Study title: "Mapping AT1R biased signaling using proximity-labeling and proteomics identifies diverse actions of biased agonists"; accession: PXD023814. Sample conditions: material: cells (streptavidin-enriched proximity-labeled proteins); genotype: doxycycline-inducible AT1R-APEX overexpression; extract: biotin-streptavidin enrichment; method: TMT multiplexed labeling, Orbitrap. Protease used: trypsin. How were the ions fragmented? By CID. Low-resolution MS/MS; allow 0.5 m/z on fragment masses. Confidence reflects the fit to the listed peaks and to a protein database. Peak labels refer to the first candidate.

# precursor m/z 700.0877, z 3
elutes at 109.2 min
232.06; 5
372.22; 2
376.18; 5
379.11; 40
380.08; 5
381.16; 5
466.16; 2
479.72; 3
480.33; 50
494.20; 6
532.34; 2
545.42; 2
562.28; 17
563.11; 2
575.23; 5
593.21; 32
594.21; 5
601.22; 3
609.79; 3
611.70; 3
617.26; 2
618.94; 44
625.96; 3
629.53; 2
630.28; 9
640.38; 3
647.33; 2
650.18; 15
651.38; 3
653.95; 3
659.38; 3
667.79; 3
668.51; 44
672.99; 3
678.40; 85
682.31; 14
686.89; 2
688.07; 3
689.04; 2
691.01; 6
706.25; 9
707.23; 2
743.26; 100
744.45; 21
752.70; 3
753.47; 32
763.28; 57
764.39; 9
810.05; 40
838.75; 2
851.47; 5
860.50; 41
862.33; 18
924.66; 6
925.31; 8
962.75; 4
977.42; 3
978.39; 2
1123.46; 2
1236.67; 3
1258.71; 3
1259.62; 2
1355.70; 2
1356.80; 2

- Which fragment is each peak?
  * 232.06 = y2
* 379.11 = y3
* 480.33 = y4
* 593.21 = y5
* 706.25 = y6
* 763.28 = y7
* 862.33 = y8
* 1258.71 = y12
* 1355.70 = y13
* 678.40 = y13^2
* 630.28 = b4
* 743.26 = b5
* 1123.46 = b9
* 562.28 = b9^2
* 1236.67 = b10
* 618.94 = b10^2
* 668.51 = b11^2
* 753.47 = b13^2
* 810.05 = b14^2
* 860.50 = b15^2
* 575.23 = y5-H2O
* 609.79 = b10-H2O^2
* 659.38 = b11-H2O^2
* 851.47 = b15-H2O^2
* 380.08 = y3+i
* 594.21 = y5+i
* 707.23 = y6+i
* 744.45 = b5+i
* 764.39 = y7+i
* 1259.62 = y12+i
* 1356.80 = y13+i

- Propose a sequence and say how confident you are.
  [+229.1629]-SLSLLPPDALVGLITFGR, probability 99%

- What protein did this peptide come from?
  Protein transport protein Sec23B (SEC23B, Q15437), residues 154 to 171.